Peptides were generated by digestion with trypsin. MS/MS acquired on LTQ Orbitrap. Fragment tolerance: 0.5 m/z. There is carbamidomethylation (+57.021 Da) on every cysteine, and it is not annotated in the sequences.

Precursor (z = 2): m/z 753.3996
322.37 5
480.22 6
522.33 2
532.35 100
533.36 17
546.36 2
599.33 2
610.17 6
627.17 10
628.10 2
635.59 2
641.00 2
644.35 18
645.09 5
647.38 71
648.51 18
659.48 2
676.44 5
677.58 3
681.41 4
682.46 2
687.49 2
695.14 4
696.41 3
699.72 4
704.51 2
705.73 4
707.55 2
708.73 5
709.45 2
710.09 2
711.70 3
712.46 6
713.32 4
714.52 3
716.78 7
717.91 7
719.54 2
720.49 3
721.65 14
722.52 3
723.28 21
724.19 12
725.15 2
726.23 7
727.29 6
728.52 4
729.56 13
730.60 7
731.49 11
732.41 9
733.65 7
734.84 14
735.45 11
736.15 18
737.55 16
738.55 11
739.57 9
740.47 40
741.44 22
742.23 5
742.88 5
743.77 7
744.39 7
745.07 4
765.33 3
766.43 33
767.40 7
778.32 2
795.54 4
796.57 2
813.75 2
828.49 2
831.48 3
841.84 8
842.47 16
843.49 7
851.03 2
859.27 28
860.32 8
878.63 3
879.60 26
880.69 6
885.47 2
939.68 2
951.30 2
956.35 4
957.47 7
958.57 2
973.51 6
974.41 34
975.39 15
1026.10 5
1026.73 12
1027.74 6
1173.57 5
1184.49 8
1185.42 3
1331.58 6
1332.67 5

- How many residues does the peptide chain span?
  Peptide length = 12 residues.

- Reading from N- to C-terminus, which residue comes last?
  Arginine (R)

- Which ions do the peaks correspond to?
  740.47 b6 | 766.43 y6 | 879.60 y7 | 741.44 b6 isotope | 723.28 b6-NH3 | 644.35 y10++ | 724.19 b6-NH3 isotope | 1026.73 y8 | 627.17 b5 | 767.40 y6 isotope | 480.22 b4 | 1027.74 y8 isotope | 880.69 y7 isotope | 610.17 b5-NH3 | 1173.57 y9 | 599.33 a5 | 628.10 b5 isotope

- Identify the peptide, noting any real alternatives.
  #1 AFNM(ox)FILDPIFR(+6) (prob. 0.99)

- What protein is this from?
  Elongation factor 2 (EFT1, P32324), residues 272 to 283.

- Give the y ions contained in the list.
  y6, y7, y8, y9 and y10.

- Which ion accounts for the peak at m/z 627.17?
  You are looking at b5 at m/z 627.17, which corresponds to the first 5 residues (AFNMF), charge 1+.

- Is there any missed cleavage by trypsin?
  None present.